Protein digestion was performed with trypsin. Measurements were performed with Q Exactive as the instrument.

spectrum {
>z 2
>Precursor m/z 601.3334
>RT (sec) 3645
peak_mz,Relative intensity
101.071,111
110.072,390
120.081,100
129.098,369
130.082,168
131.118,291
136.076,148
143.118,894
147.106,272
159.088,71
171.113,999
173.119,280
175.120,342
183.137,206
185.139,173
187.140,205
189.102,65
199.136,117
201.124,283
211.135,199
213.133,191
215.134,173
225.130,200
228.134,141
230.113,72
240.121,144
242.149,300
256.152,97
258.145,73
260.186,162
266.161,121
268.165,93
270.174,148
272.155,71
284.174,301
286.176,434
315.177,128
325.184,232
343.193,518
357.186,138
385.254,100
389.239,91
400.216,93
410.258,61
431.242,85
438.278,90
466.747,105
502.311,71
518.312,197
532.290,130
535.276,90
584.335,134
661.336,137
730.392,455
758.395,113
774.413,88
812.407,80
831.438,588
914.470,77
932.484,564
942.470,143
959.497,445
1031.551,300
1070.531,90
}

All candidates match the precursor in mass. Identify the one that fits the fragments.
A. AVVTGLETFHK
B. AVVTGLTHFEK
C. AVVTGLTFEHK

A. b and y ion matches: 10 for A, 7 for B and 8 for C.

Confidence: 0.99
Assignments: y2 284.174; y3 431.242; y4 532.290; y5 661.336; y6 774.413; y7 831.438; y8 932.484; y8(2+) 466.747; y9 1031.551; b2 171.113; y2-18 266.161; y8-18 914.470; a2 143.118; internal VTG 258.145; imm H 110.072; imm F 120.081